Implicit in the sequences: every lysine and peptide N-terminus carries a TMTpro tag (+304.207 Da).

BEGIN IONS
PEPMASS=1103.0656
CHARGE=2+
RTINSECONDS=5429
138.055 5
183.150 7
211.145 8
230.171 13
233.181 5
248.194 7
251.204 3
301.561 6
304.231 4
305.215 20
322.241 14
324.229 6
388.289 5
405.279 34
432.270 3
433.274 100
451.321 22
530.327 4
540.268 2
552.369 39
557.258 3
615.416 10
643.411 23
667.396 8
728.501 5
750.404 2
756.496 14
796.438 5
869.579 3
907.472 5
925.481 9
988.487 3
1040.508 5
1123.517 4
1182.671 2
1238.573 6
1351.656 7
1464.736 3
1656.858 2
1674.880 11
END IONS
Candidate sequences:
1. QPLLLS(ph)EDEEDTK (very high, 99%)
Formula: C80[13C]14H156N17[15N]4O36P
Precursor mass error: +2.5 ppm
Explained intensity: 82%
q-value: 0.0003
Species: Mus musculus
Observed mass: 2204.117 Da
Stretches of unproven order: S6-E7
Assignments: 183.150 int(PL-28) | 211.145 int(PL) | 305.215 intact tag | 324.229 int(PLL) | 405.279 a1 | 433.274 b1 | 451.321 y1 | 530.327 b2 | 552.369 y2 | 615.416 a3 | 643.411 b3 | 667.396 y3 | 728.501 a4 | 756.496 b4 | 796.438 y4 | 869.579 b5 | 907.472 y5-18 | 925.481 y5 | 1040.508 y6 | 1182.671 b8-98 | 1238.573 y8-98 | 1351.656 y9-98 | 1464.736 y10-98 | 1674.880 y12-98

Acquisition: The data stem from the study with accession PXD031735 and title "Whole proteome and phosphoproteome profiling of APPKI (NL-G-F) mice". In terms of species, the sample is from Mus musculus. Experimental condition: material: brain. The digest was prepared with trypsin. The instrument was Q Exactive HF, and the fragmentation method was HCD.